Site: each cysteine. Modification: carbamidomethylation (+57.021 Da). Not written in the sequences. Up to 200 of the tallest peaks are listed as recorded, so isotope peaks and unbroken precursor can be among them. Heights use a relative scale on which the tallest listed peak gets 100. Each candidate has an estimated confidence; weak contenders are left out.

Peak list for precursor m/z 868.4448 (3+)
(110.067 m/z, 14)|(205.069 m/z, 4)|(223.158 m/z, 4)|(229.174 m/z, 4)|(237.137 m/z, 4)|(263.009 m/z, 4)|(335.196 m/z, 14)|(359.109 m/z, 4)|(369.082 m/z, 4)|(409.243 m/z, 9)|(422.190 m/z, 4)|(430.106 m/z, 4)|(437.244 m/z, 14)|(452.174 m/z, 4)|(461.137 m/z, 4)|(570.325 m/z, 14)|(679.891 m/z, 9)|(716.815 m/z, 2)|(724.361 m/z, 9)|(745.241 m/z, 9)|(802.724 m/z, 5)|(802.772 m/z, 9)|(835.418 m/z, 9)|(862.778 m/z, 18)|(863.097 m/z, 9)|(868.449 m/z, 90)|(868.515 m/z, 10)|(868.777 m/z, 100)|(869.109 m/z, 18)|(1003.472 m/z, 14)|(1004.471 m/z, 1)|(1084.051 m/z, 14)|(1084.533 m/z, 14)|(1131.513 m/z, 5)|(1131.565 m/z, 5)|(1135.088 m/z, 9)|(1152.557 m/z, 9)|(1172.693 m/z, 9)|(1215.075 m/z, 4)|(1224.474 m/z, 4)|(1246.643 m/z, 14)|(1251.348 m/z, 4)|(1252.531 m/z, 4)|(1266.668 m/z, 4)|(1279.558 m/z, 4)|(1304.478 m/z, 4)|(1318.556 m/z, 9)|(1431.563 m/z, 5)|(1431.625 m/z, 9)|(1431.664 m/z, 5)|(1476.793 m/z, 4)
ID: VSLHPKPLKGDWNGAGCHTNVSTK
Match probability: 0.90
PTMs: only the fixed ones; Elemental formula: C113H179N35O34S; Calculated mass: 2602.3074 Da; Share of listed intensity explained: 60%; Cleavages seen: 7 of 23; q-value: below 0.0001; Precursor neutral mass: 2602.313 Da; Residues the ladder does not order: V1-L3, P5-D11, G14-A15, G16-V21, S22-K24
Explained peaks: y3 (335.196) | b4 (437.244) | b12++ (679.891) | prec-NH3+++ (862.778) | prec+++ (868.449) | prec+++ isotope (868.777) | prec+++ 2nd isotope (869.109) | y9 (1003.472) | y9 isotope (1004.471) | y20++ (1084.051) | y11 (1131.513) | b21++ (1135.088) | y21++ (1152.557) | b11 (1172.693) | y13 (1431.625)

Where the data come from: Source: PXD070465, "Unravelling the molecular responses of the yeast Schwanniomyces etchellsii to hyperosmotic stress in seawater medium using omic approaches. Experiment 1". Schwanniomyces etchellsii was grown in freshwater-based (YPD) or seawater-based (SW-YPD) medium and sampled at different growth stages. Proteomes were compared to find molecular features behind its halotolerance. Conditions of this sample: organism: Schwanniomyces etchellsii; strain: CECT 11406; material: yeast cells. Digestion protease: trypsin. Instrument used: TripleTOF 6600+.